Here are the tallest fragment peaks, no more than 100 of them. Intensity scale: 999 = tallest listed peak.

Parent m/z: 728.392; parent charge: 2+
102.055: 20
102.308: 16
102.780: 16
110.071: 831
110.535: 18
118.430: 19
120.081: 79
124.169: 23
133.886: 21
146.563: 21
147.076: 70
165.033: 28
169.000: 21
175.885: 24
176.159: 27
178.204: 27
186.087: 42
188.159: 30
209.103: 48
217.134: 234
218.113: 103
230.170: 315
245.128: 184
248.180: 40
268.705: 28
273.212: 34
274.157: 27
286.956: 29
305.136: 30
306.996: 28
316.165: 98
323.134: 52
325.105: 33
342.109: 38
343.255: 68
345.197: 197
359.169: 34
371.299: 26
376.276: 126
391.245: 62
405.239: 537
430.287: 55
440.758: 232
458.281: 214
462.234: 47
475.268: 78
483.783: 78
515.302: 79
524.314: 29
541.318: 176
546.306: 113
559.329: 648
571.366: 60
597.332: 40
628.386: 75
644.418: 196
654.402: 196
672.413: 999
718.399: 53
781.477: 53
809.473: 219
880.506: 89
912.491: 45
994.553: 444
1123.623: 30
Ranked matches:
#1 [TMT6plex]-DITIHANPFAQ (0.99)
Modified residues: a TMT 6/10/11-plex tag on the N-terminus; Molecular formula: C63[13C]4H103N16[15N]O19; Calculated monoisotopic mass: 1454.7721 Da; Matched intensity: 81%; Cleavages seen: 10 of 10; Neutral mass: 1454.769 Da
Annotation:
110.071	imm. H
120.081	imm. F
147.076	y1
186.087	AN internal
209.103	HA internal
217.134	PF-CO internal
218.113	y2
230.170	tag ion
245.128	PF internal
316.165	PFA internal
345.197	b1
359.169	NPF internal
405.239	b5++
430.287	a2
440.758	b6++
458.281	b2
462.234	y4
541.318	b3-H2O
546.306	b8++
559.329	b3
644.418	a4
654.402	b4-H2O
672.413	b4
781.477	a5
809.473	b5
880.506	b6
994.553	b7

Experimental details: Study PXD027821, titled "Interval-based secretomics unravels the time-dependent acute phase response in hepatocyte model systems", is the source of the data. Sampled organism(s): Homo sapiens. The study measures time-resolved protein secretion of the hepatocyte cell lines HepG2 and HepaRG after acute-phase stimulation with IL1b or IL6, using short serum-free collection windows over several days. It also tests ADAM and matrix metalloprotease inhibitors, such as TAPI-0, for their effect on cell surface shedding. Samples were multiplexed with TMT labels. Experimental condition: material: secretome (cell culture supernatant). The peptides result from digestion with trypsin. Recorded on Q Exactive.